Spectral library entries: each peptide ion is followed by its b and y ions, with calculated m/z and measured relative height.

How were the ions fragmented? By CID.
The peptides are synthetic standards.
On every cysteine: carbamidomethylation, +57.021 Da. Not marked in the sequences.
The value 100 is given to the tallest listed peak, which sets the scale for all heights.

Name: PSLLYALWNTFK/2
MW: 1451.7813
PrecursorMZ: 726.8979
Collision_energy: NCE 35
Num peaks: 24
294.181 5 y2+
298.176 25 b3+
395.229 62 y3+
411.260 35 b4+
440.240 8 y7++
509.272 32 y4+
521.771 1 y8++
574.324 33 b5+
578.313 6 y9++
634.856 70 y10++
645.361 48 b6+
678.372 16 y11++
695.351 100 y5+
758.445 31 b7+
808.435 52 y6+
879.472 64 y7+
944.524 55 b8+
1042.536 96 y8+
1058.567 31 b9+
1155.620 29 y9+
1159.615 8 b10+
1268.704 34 y10+
1306.683 15 b11+
1355.736 4 y11+

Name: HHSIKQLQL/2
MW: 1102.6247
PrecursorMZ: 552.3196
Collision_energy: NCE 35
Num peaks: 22
238.124 1 b4++
260.160 5 y2+
275.125 46 b2+
302.172 1 b5++
315.203 1 y5++
362.157 3 b3+
366.201 4 b6++
373.245 4 y3+
415.261 1 y7++
422.743 9 b7++
475.241 30 b4+
483.790 100 y8++
486.772 68 b8++
501.303 7 y4+
603.336 5 b5+
629.398 7 y5+
731.395 2 b6+
742.482 10 y6+
829.514 59 y7+
844.479 17 b7+
966.573 5 y8+
972.537 1 b8+

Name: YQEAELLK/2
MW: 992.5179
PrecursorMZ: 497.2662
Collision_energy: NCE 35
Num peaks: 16
147.113 2 y1+
260.197 4 y2+
287.184 1 y5++
292.129 38 b2+
351.705 1 y6++
373.281 6 y3+
415.735 4 y7++
421.172 9 b3+
492.209 1 b4+
502.324 1 y4+
573.361 18 y5+
621.251 2 b5+
702.403 100 y6+
734.336 3 b6+
830.462 5 y7+
847.420 4 b7+

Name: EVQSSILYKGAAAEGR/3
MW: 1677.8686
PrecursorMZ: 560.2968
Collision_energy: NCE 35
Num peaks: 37
175.119 1 y1+
181.095 1 y3++
216.614 1 y4++
229.118 3 b2+
232.140 7 y2+
252.132 10 y5++
287.651 1 y6++
316.162 3 y7++
357.177 3 b3+
361.183 15 y3+
380.209 23 y8++
432.220 36 y4+
444.209 1 b4+
461.741 39 y9++
503.257 45 y5+
518.283 66 y10++
524.787 6 b9++
531.241 1 b5+
574.825 38 y11++
588.817 4 b11++
618.341 36 y12++
624.335 5 b12++
631.316 33 y7+
644.325 5 b6+
659.854 2 b13++
661.857 100 y13++
724.375 2 b14++
725.886 56 y14++
752.886 2 b15++
757.409 2 b7+
759.411 1 y8+
775.420 1 y15++
920.472 2 b8+
922.474 1 y9+
1048.567 1 b9+
1176.626 1 b11+
1247.663 1 b12+

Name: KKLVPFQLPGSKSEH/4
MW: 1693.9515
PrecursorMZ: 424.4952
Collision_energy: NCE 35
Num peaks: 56
124.099 1 b3+++
129.102 1 b2++
156.077 4 y1+
157.121 1 b4+++
167.420 1 y4+++
189.472 1 b5+++
196.431 1 y5+++
215.438 1 y6+++
235.178 3 b4++
247.789 1 y7+++
250.627 1 y4++
257.197 2 b2+
281.181 1 b7+++
283.705 5 b5++
285.119 2 y2+
285.484 2 y8+++
294.143 1 y5++
318.876 1 b8+++
322.654 5 y6++
328.170 3 y9+++
351.227 1 b9+++
357.239 20 b6++
370.234 2 b10+++
370.281 2 b3+
371.180 29 y7++
372.151 12 y3+
377.193 1 y10+++
399.245 6 b11+++
409.544 100 y11+++
421.268 1 b7++
427.722 3 y8++
442.566 2 y12+++
469.350 17 b4+
470.954 1 b13+++
477.810 2 b8++
480.261 1 y13+++
491.751 36 y9++
500.246 1 y4+
513.968 2 b14+++
522.959 6 y14+++
526.337 1 b9++
565.285 14 y10++
587.278 2 y5+
598.364 1 b11++
613.812 22 y11++
644.300 2 y6+
662.411 1 b12++
663.346 1 y12++
713.471 1 b6+
741.353 16 y7+
783.936 1 y14++
841.529 1 b7+
854.437 1 y8+
954.614 1 b8+
982.495 1 y9+
1051.666 1 b9+

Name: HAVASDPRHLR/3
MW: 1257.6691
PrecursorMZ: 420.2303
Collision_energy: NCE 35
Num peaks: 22
175.119 1 y1+
209.103 1 b2+
213.135 1 y3++
288.203 1 y2+
308.172 1 b3+
339.664 100 b7++
339.712 100 y5++
379.209 1 b4+
425.262 1 y3+
440.741 1 y7++
466.241 1 b5+
476.260 1 y8++
486.244 1 b9++
525.794 1 y9++
542.786 1 b10++
561.312 1 y10++
581.268 35 b6+
581.363 35 y4+
678.321 1 b7+
678.416 1 y5+
834.422 1 b8+
971.481 1 b9+